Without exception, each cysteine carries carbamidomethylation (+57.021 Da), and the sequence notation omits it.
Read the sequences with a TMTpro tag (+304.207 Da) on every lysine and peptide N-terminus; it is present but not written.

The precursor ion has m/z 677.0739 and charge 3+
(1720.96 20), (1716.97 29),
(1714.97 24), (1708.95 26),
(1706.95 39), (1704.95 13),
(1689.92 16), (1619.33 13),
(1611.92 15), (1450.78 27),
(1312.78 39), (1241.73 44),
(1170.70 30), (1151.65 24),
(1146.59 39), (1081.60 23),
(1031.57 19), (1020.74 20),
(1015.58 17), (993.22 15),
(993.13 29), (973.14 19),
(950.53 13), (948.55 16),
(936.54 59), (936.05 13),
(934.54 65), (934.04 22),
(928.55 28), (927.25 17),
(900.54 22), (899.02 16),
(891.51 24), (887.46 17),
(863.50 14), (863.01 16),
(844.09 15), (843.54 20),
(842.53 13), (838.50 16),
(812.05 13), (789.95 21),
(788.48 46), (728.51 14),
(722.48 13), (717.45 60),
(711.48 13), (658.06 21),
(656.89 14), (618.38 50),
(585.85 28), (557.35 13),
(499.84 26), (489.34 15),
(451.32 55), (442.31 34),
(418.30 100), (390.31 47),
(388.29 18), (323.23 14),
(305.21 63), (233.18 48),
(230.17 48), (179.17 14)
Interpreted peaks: 418.30 = b(1), 305.21 = cleaved tag, 717.45 = b(4), 451.32 = y(1), 618.38 = b(3), 390.31 = a(1), 788.48 = b(5), 1241.73 = y(6), 1146.59 = b(9), 1312.78 = y(7), 442.31 = y(2)^2, 1170.70 = y(5), 585.85 = y(5)^2, 499.84 = y(3)^2, 789.95 = b(10)^2, 1031.57 = b(8), 1611.92 = y(10), 489.34 = b(2), 656.89 = y(7)^2, 557.35 = y(4)^2
Call: LAEVAAGDDKK, probability 0.99
PTMs: only the fixed ones; Formula: C71[13C]21H156N16[15N]6O27; Mass error: -1.9 ppm; Matched intensity: 44%; Bond coverage: 10 of 10; Organism: Homo sapiens; Precursor neutral mass: 2028.200 Da; Specificity: one end was not made by the enzyme; Residues the ladder does not order: none

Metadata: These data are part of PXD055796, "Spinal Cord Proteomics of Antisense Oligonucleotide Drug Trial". The biological source of the sample is Homo sapiens. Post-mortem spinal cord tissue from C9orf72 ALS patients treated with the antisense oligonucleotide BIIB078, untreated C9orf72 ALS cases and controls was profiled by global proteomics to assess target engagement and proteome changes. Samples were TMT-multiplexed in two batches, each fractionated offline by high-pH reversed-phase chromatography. Conditions of this sample: run type: fraction series; material: spinal cord tissue; extract: high-pH reversed-phase peptide fraction; fraction: 87. The enzyme used for digestion was trypsin. Acquisition details: instrument Orbitrap Astral, fragmentation HCD.